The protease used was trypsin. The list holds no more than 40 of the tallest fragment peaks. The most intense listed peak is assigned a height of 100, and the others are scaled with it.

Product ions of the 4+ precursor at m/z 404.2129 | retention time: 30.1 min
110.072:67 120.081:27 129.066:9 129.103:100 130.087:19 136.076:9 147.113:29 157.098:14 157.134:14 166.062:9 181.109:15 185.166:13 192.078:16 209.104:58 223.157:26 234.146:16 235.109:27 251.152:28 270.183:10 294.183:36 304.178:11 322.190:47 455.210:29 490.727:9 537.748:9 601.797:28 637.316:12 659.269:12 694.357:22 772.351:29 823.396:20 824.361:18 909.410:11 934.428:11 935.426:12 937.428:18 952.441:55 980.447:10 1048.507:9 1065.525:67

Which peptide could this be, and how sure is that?
  AGVLAHLEEERDFK: very strong, 99%

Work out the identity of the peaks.
y1-H2O 129.103
immonium H 110.072
y8 1065.525
internal AH 209.104
y7 952.441
internal LAH 322.190
y2 294.183
y1 147.113
internal HL 251.152
y9++ 601.797
immonium F 120.081
internal HL-CO 223.157
y5 694.357
y6 823.396
y1-NH3 130.087
internal AH-CO 181.109
internal GV 157.098
y7-H2O M+1 935.426
y10++ 637.316
y7-H2O 934.428
internal GVL 270.183
b2 129.066
y8-NH3 1048.507

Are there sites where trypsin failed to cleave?
The chain stayed uncut after R11, which makes 1.